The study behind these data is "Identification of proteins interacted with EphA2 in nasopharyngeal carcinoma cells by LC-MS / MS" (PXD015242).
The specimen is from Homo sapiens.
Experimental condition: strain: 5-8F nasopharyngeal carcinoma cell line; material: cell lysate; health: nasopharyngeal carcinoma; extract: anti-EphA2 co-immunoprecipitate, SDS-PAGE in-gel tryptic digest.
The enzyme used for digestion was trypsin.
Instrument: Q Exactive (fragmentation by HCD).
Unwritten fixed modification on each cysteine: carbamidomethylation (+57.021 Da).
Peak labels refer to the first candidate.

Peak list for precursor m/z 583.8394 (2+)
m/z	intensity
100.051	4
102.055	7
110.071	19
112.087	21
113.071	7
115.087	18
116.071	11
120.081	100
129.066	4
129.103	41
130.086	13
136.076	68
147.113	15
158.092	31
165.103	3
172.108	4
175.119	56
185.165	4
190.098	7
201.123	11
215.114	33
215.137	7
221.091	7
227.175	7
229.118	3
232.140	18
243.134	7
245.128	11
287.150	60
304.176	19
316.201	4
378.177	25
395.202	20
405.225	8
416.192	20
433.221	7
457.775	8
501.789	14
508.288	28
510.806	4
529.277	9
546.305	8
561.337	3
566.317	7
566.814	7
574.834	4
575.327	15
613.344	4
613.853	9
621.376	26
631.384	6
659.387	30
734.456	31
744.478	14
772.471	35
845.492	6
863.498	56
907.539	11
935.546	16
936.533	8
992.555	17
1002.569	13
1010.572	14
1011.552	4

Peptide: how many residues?
Length: 9 residues.

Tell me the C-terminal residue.
Arginine, written R.

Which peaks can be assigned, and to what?
175.119 = y1 +R | 232.140 = y2 +G | 395.202 = y3 +Y | 508.288 = y4 +L | 621.376 = y5 +L | 734.456 = y6 +L | 863.498 = y7 +E | 304.176 = b2 +FR | 433.221 = b3 +E | 546.305 = b4 +L | 659.387 = b5 +L | 772.471 = b6 +L | 992.555 = b8 +YG | 158.092 = y1-NH3 | 215.114 = y2-NH3 | 378.177 = y3-NH3 | 845.492 = y7-H2O | 1002.569 = y8-NH3 | 501.789 = y8-NH3^2 | 287.150 = b2-NH3 | 416.192 = b3-NH3 | 529.277 = b4-NH3 | 405.225 = a3 | 744.478 = a6 | 574.834 = precursor-H2O^2 | 575.327 = precursor-NH3^2 | 215.137 = int(EL-CO) | 221.091 = int(YG) | 227.175 = int(LL) | 243.134 = int(EL) | 102.055 = immonium E | 112.087 = immonium R-NH3 | 120.081 = immonium F | 136.076 = immonium Y

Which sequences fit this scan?
  FRELLLYGR 99%

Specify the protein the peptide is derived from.
Protein transport protein Sec16A (SEC16A, O15027), residues 1621 to 1629.

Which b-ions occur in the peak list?
b2, b3, b4, b5, b6 and b8.

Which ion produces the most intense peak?
m/z 120.081, ion immonium F, the immonium ion of phenylalanine.